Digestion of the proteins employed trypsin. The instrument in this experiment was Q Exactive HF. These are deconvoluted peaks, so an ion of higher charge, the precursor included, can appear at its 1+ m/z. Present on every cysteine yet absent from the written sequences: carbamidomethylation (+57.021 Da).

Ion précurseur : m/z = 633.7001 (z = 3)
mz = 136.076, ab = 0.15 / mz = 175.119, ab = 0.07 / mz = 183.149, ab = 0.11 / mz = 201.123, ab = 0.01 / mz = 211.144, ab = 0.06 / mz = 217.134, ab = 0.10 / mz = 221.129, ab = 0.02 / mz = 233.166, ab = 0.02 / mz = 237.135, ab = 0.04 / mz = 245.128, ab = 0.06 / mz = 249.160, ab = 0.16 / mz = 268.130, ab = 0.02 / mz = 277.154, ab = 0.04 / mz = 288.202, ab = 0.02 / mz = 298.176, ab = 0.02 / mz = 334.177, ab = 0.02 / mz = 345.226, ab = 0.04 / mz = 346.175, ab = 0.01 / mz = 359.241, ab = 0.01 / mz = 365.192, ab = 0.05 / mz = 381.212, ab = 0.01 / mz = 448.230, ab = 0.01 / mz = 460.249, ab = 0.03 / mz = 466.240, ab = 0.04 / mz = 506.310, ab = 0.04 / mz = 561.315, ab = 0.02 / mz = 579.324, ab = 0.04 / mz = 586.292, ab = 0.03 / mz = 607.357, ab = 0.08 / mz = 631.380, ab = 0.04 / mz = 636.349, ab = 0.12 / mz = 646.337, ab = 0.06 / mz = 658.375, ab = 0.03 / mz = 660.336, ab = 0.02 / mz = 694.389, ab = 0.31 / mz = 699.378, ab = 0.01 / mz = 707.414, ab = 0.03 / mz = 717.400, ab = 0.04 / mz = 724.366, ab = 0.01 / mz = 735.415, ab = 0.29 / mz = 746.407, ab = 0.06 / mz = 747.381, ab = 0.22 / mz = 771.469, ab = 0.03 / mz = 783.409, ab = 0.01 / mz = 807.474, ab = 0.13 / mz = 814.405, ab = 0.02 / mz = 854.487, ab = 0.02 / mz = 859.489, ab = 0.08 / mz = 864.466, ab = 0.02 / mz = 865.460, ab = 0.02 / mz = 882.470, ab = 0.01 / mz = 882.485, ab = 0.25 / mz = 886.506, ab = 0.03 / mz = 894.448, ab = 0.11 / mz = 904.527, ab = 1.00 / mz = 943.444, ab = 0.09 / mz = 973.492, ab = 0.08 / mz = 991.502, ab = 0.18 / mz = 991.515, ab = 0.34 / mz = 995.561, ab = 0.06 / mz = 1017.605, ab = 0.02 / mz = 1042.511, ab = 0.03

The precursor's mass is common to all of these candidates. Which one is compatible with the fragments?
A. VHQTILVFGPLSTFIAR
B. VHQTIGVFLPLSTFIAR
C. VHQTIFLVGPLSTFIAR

Pick B, VHQTIGVFLPLSTFIAR. Compare the matched b and y ions: 12 for A, 16 for B and 12 for C.

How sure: very strong
Assigned peaks: 904.527 is y8; 694.389 is y6; 735.415 is b7; 882.485 is b8; 807.474 is y7; 636.349 is b6; 183.149 is LP-CO internal; 607.357 is y5; 175.119 is y1; 995.561 is b9; 211.144 is LP internal; 365.192 is b3; 506.310 is y4; 717.400 is b7-H2O; 466.240 is b4; 237.135 is b2; 579.324 is b5; 886.506 is y8-H2O; 865.460 is b8-NH3; 298.176 is PLS internal; 854.487 is b16-NH3++; 864.466 is b8-H2O; 561.315 is b5-H2O; 1017.605 is y9; 359.241 is y3; 448.230 is b4-H2O; 201.123 is LS internal